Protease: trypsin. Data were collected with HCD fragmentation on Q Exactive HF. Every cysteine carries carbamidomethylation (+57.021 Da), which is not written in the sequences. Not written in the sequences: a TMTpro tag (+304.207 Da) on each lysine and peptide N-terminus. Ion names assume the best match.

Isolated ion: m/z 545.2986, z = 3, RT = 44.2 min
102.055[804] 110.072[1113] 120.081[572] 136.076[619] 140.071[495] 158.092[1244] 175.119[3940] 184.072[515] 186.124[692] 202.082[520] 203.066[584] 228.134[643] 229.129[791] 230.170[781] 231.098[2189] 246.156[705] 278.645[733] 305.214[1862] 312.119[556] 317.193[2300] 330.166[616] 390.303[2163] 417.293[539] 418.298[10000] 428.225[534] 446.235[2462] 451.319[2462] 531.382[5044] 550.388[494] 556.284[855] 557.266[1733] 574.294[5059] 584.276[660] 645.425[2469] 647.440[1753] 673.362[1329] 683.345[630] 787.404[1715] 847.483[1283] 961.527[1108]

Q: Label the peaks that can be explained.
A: 102.055 E immonium; 158.092 y1-NH3; 175.119 y1; 184.072 internal-NS-H2O; 202.082 internal-NS; 203.066 internal-SD; 228.134 internal-IN; 229.129 y2-NH3; 246.156 y2; 278.645 y5-H2O++; 305.214 cleaved tag; 317.193 y3; 390.303 a1; 418.298 b1; 428.225 y4-H2O; 446.235 y4; 531.382 b2; 556.284 y5-H2O; 557.266 y5-NH3; 574.294 y5; 645.425 b3; 673.362 y6; 787.404 y7; 847.483 b5; 961.527 b6

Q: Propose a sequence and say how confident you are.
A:
1) IINSDNVQEAAR	99%

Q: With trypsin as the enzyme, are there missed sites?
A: Zero.

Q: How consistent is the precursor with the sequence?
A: Calculation gives m/z 545.2991, hence an error of -1.0 ppm.